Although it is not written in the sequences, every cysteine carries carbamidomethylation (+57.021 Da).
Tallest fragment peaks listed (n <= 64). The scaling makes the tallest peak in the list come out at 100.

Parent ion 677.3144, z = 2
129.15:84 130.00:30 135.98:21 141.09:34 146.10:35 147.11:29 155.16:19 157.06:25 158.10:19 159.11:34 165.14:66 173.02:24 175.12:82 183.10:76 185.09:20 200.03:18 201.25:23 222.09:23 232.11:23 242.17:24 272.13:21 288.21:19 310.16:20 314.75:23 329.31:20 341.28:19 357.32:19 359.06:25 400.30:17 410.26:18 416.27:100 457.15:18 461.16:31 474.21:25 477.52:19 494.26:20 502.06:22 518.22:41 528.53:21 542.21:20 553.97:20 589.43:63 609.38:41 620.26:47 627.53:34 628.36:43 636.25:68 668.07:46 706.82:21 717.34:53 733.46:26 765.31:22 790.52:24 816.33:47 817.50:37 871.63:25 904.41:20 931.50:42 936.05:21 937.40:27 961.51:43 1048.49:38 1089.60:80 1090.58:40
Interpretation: MSSSGGGGIGFGSPR
Reliability: near certain
Mods: none | Monoisotopic mass: 1352.6143 Da | Intensity explained: 24% | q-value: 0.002 | Protein's organism: Mycolicibacterium smegmatis
Fragment matches:
y1-H2O 157.06
y1 175.12
y2 272.13
y3-H2O 341.28
y3 359.06
y4 416.27
y6 620.26
prec-H2O(2+) 668.07
y7 733.46
y8 790.52
y10 904.41
y11 961.51
y12 1048.49

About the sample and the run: The sample originates from Mycolicibacterium smegmatis. The sample: material: whole cells; medium: Middlebrook 7H9; time: mid-exponential phase (OD600 0.8); genotype: nagA deletion mutant. Cleaved with trypsin. These spectra were measured on Orbitrap Fusion. Expect fragment mass errors of up to 0.5 m/z.